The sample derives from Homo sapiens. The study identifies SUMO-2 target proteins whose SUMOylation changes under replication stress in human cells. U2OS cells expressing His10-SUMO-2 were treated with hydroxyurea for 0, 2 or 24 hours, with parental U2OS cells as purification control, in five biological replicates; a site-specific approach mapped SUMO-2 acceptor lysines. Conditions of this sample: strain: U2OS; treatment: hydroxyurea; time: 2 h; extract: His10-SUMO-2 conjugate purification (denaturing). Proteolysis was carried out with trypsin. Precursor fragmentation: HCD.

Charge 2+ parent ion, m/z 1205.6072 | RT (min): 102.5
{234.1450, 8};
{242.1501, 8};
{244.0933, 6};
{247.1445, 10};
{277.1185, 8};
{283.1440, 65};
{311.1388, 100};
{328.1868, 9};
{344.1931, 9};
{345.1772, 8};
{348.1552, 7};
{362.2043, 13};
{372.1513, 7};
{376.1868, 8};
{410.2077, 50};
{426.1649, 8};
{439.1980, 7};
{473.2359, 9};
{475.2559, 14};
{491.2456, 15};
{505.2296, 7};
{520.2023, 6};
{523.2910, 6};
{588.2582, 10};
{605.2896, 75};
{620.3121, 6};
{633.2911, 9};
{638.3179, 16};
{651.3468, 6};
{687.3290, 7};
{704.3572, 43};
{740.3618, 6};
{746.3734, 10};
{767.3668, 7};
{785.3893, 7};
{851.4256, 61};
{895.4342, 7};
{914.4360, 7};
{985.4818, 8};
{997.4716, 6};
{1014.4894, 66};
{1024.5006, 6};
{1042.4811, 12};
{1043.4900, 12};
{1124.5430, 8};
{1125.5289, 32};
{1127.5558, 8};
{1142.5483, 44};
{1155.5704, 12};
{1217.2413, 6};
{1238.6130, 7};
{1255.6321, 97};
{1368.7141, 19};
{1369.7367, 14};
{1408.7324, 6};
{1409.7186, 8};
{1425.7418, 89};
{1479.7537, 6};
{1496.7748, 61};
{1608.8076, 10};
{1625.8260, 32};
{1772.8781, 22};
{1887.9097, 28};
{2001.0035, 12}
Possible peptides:
1. YFVLDFEAGILQYFVNEQSK (confidence 99%)
Elemental formula: C115H164N24O33
Calculated mass: 2409.1893 Da
Mass error: +4.4 ppm
Explained intensity: 90%
From protein: Oxysterol-binding protein-related protein 10 (OSBPL10, Q9BXB5)
Position in protein: 95-114
Organism: Homo sapiens
Peak identities:
m/z 234.1450: y2
m/z 242.1501: int LQ
m/z 244.0933: int NE
m/z 247.1445: int FV
m/z 277.1185: int FE
m/z 283.1440: a2
m/z 311.1388: b2
m/z 328.1868: int VLD
m/z 344.1931: y3-H2O
m/z 345.1772: y3-NH3
m/z 348.1552: int FEA
m/z 362.2043: y3
m/z 372.1513: int NEQ
m/z 376.1868: int LDF
m/z 410.2077: b3
m/z 439.1980: int QYF
m/z 473.2359: y4-H2O
m/z 475.2559: int FVLD
m/z 491.2456: y4
m/z 505.2296: int LDFE
m/z 523.2910: b4
m/z 588.2582: y5-NH3
m/z 605.2896: y5
m/z 620.3121: b5-H2O
m/z 638.3179: b5
m/z 687.3290: y6-NH3
m/z 704.3572: y6
m/z 785.3893: b6
m/z 851.4256: y7
m/z 914.4360: b7
m/z 997.4716: y8-NH3
m/z 1014.4894: y8
m/z 1042.4811: b9
m/z 1043.4900: b9 M+1
m/z 1124.5430: y9-H2O
m/z 1125.5289: y9-NH3
m/z 1142.5483: y9
m/z 1155.5704: b10
m/z 1238.6130: y10-NH3
m/z 1255.6321: y10
m/z 1368.7141: y11
m/z 1425.7418: y12
m/z 1479.7537: y13-NH3
m/z 1496.7748: y13
m/z 1625.8260: y14
m/z 1772.8781: y15
m/z 1887.9097: y16
m/z 2001.0035: y17